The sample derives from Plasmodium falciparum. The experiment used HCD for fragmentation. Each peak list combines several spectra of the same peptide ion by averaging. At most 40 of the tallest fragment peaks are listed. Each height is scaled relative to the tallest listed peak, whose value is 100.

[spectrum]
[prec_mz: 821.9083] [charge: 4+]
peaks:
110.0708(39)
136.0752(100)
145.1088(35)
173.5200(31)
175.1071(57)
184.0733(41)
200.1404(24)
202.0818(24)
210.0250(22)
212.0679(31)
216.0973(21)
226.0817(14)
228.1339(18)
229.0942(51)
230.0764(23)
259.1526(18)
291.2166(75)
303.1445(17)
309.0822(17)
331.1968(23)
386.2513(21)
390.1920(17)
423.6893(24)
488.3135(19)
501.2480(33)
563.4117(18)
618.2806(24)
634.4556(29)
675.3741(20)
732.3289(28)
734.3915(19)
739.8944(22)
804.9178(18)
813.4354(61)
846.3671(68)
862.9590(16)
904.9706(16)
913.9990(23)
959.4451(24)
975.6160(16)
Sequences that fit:
- [+144.1021]-NMNNNNIGNNNTTVFENMENNLAK[+144.1021]K[+144.1021] [very high]
Modifications: an iTRAQ 4-plex tag on the N-terminus, an iTRAQ 4-plex tag on K24 and an iTRAQ 4-plex tag on K25
Elemental formula: C127[13C]9H222N41[15N]3O46S2
Calculated monoisotopic mass: 3283.6039 Da
Explained intensity: 53%
Bonds covered: 14 of 24
Peak annotations: y(1) +K[+144.1021] = 291.2166; y(2) +K[+144.1021] = 563.4117; y(3) +A = 634.4556; y(6) +NNL = 975.6160; y(6)++ = 488.3135; y(9)++ +NME = 675.3741; y(10)++ +E = 739.8944; y(11)++ +F = 813.4354; y(12)++ +V = 862.9590; b(1) +[+144.1021]-N = 259.1526; b(2) +M = 390.1920; b(4) +NN = 618.2806; b(5) +N = 732.3289; b(6) +N = 846.3671; b(7) +I = 959.4451; y(11)-NH3++ = 804.9178; y(13)-NH3++ = 904.9706; NI-CO internal = 200.1404; NT internal = 216.0973; NI internal = 228.1339; NN internal = 229.0942; whole tag = 145.1088